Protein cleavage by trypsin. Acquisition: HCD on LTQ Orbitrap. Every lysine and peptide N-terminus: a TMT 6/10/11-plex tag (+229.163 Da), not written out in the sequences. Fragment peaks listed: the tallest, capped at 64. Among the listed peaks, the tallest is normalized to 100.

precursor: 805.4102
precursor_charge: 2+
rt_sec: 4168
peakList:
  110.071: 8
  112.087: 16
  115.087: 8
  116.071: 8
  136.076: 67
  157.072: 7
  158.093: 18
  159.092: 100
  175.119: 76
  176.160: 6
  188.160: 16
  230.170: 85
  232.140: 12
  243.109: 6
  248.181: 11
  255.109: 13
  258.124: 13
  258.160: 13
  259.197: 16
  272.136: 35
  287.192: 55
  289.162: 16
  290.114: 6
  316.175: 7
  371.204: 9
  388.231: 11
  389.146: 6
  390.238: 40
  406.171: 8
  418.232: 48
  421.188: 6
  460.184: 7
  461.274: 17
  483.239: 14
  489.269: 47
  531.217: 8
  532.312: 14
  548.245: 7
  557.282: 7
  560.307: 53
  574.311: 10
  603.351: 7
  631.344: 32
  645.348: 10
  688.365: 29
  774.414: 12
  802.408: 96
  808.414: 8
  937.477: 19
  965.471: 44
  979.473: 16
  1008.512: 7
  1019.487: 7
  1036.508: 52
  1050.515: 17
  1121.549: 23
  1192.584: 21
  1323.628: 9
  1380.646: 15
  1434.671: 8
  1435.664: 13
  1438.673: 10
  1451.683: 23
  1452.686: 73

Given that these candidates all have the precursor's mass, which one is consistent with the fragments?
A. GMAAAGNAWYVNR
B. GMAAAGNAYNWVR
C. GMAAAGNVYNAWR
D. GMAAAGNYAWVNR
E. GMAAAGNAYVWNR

D, GMAAAGNYAWVNR. b and y ions matched: 16 for A, 16 for B, 14 for C, 20 for D and 17 for E.

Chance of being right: 0.99
Interpreted peaks: imm W = 159.092; b7 = 802.408; cleaved tag = 230.170; y1 = 175.119; imm Y = 136.076; b1 = 287.192; b4 = 560.307; b9 = 1036.508; b2 = 418.232; b3 = 489.269; b8 = 965.471; a2 = 390.238; y2-NH3 = 272.136; b5 = 631.344; b6 = 688.365; y10 = 1121.549; y11 = 1192.584; a8 = 937.477; y1-NH3 = 158.093; a3 = 461.274; y9 = 1050.515; y2 = 289.162; imm R-NH3 = 112.087; a1 = 259.197; y8 = 979.473; a4 = 532.312; internal-AW = 258.124; a7 = 774.414; y3 = 388.231; y5 = 645.348; y4 = 574.311; y12 = 1323.628; y3-NH3 = 371.204; y6 = 808.414; internal-AGNY = 406.171; b9-NH3 = 1019.487; a9 = 1008.512; a5 = 603.351; y4-NH3 = 557.282; internal-AGN = 243.109; internal-YAW = 421.188